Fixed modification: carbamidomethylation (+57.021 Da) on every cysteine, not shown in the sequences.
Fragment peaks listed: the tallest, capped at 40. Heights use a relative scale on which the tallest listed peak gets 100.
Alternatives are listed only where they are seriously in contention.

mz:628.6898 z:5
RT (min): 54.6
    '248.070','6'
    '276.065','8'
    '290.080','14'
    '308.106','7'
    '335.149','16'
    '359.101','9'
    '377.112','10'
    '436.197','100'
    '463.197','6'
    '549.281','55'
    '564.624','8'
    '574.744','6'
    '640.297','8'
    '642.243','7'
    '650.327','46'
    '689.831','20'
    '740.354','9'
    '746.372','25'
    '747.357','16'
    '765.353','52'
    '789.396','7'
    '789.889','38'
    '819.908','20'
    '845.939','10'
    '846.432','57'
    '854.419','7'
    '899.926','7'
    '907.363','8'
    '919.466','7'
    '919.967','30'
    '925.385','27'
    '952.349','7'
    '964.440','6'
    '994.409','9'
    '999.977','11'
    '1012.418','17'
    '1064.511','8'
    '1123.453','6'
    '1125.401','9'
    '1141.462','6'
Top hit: TVYCN(+0.98)VHKHEPLVLFCESCDTLTCR 80%
Peak identities:
* 335.149 = y2
* 436.197 = y3
* 549.281 = y4
* 650.327 = y5
* 765.353 = y6
* 925.385 = y7
* 463.197 = y7++
* 1012.418 = y8
* 1141.462 = y9
* 740.354 = b12++
* 789.889 = b13++
* 846.432 = b14++
* 564.624 = b14+++
* 919.967 = b15++
* 999.977 = b16++
* 1064.511 = b17++
* 994.409 = y8-H2O
* 1123.453 = y9-H2O
* 642.243 = y10-H2O++
* 248.070 = int SC
* 276.065 = int CN(+0.98)
* 290.080 = int CE
* 308.106 = int FC
* 359.101 = int CES-H2O
* 377.112 = int CES

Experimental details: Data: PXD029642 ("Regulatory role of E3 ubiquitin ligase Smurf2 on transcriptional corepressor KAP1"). The specimen is from Homo sapiens. Sample conditions: strain: HEK293T; material: cells; genotype: FLAG-KAP1 overexpression. Proteins were subjected to digestion with trypsin. Acquisition: HCD on Q Exactive.